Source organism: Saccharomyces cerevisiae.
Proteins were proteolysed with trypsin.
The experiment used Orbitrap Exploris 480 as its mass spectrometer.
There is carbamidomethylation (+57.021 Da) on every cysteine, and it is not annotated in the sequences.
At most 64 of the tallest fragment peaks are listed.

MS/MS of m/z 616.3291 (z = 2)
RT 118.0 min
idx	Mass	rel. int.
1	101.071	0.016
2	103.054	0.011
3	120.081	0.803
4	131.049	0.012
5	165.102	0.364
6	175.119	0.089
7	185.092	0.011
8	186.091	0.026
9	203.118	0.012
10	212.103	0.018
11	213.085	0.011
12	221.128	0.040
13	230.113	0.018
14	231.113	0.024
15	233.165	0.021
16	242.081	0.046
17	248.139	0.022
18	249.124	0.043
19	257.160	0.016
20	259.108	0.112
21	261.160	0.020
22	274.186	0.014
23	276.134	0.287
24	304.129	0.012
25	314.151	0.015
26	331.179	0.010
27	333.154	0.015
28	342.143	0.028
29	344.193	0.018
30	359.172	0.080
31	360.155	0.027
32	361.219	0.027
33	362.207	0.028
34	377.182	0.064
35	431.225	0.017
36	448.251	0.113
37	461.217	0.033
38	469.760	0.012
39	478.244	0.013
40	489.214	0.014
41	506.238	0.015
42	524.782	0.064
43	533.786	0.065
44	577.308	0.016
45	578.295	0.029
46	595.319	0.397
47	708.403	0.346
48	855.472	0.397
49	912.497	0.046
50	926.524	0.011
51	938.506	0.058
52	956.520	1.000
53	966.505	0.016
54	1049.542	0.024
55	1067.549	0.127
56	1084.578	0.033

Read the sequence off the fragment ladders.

The precursor has m/z 616.3291 and charge 2+, which gives a neutral mass of 1230.644 Da.

y series read C-terminus first; origin at water plus a proton (19.018):
y1 175.119: +156.101 = R
y2 274.186: +99.067 = V
y3 361.219: +87.033 = S
y4 448.251: +87.032 = S
y5 595.319: +147.068 = F
y6 708.403: +113.084 = L/I
y7 855.472: +147.069 = F
y8 956.520: +101.048 = T
y9 1084.578: +128.058 = Q
Whole peptide (MH+) minus the last y ion: 147.07 = F

b-ion series, N-terminus onward, starting at 1.007 (a proton):
b2 276.134: +275.127 = a gap that could be F + Q, or K + M(+15.99)
b3 377.182: +101.048 = T

We match the spectrum to FQTFIFSSVR, calculated mass 1230.640 Da. Caveat: nothing in these steps tells L from I.

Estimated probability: 99%
Peak identities: 175.119 is y1; 274.186 is y2; 361.219 is y3; 448.251 is y4; 595.319 is y5; 708.403 is y6; 855.472 is y7; 956.520 is y8; 1084.578 is y9; 276.134 is b2; 377.182 is b3; 257.160 is y2-NH3; 344.193 is y3-NH3; 431.225 is y4-NH3; 577.308 is y5-H2O; 578.295 is y5-NH3; 938.506 is y8-H2O; 469.760 is y8-H2O^2; 1067.549 is y9-NH3; 533.786 is y9-H2O^2; 259.108 is b2-NH3; 359.172 is b3-H2O; 360.155 is b3-NH3; 506.238 is b4-H2O; 248.139 is a2; 212.103 is QT-H2O internal; 221.128 is TF-CO internal; 230.113 is QT internal; 231.113 is TF-H2O internal; 233.165 is FI-CO internal; 249.124 is TF internal; 261.160 is FI internal; 362.207 is TFI internal; 101.071 is Q immonium; 120.081 is F immonium